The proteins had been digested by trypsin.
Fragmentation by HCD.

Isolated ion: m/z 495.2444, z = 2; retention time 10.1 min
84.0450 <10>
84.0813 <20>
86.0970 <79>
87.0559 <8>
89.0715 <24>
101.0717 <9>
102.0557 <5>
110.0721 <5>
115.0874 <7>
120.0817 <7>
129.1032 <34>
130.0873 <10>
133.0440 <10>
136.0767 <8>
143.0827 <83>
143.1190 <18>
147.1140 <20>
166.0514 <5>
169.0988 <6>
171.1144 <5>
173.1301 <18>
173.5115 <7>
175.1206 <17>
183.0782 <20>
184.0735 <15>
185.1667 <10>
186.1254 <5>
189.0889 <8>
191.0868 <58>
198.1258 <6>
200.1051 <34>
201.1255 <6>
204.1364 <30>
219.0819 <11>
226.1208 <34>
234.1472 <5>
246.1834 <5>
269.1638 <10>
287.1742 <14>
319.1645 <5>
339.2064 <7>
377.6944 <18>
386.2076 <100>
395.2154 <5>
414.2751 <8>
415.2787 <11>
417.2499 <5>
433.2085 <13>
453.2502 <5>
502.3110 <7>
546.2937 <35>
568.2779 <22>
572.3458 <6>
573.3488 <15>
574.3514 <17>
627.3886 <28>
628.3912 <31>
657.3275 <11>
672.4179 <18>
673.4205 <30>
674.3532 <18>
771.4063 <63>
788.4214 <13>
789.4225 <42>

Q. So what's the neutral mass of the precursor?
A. A neutral mass of 988.474 Da follows from (m/z − 1.00728) × 2.

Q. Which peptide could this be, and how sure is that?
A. SMPQLNDGK (0.99)

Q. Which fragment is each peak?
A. Imm-Q-NH3 = 84.0450; Imm-K-NH3 = 84.0813; Imm-L/I = 86.0970; Imm-N = 87.0559; Imm-Q = 101.0717; y1-H2O = 129.1032; y1-NH3 = 130.0873; y1 = 147.1140; y2-H2O = 186.1254; a2 = 191.0868; y2 = 204.1364; b2 = 219.0819; y3 = 319.1645; int. PQL = 339.2064; y7-NH3++ = 377.6944; y7++ = 386.2076; y4 = 433.2085; int. PQLN = 453.2502; y5 = 546.2937; int. PQLND = 568.2779; y6-NH3 = 657.3275; y6 = 674.3532; y7 = 771.4063

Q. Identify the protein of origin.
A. Histone H1 (HHO1, P53551), residues 187 to 195.